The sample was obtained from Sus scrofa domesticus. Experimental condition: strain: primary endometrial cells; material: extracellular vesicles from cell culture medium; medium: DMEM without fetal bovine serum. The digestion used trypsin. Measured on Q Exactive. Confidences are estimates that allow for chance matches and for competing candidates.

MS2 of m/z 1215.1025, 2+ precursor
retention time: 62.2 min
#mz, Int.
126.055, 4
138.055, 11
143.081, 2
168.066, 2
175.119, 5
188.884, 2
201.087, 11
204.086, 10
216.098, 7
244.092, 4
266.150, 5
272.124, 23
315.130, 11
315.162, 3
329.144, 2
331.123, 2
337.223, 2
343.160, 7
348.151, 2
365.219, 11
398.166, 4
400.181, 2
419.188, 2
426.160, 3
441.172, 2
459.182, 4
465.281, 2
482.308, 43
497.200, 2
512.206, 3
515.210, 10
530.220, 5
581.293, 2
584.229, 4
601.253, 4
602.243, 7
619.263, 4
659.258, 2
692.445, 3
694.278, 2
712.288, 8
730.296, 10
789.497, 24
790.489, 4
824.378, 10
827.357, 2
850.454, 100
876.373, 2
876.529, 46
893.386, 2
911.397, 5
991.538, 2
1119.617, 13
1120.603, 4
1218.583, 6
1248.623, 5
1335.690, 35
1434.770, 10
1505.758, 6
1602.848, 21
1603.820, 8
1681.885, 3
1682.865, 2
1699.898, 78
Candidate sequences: {"AEAAGDSQPPAVSEGADSPPLPPLR": "99%"}
Calculated monoisotopic mass: 2428.1870 Da
Error: +1.4 ppm
Share of listed intensity explained: 80%
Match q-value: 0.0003
Peak annotations: 143.081 int. AA; 175.119 y1; 201.087 b2; 216.098 int. SQ; 244.092 int. AGD; 266.150 int. PPA; 272.124 b3; 315.130 int. AAGD; 329.144 int. EAAG; 331.123 int. DSQ; 343.160 b4; 365.219 int. PPAV; 400.181 b5; 465.281 y4-NH3; 482.308 y4; 497.200 b6-H2O; 515.210 b6; 581.293 int. PPAVSE; 584.229 b7-H2O; 602.243 b7; 692.445 y6; 712.288 b8-H2O; 730.296 b8; 789.497 y7; 827.357 b9; 850.454 y17(2+); 876.529 y8; 1119.617 y11; 1335.690 y13; 1434.770 y14; 1602.848 y16; 1681.885 y17-H2O; 1682.865 y17-NH3; 1699.898 y17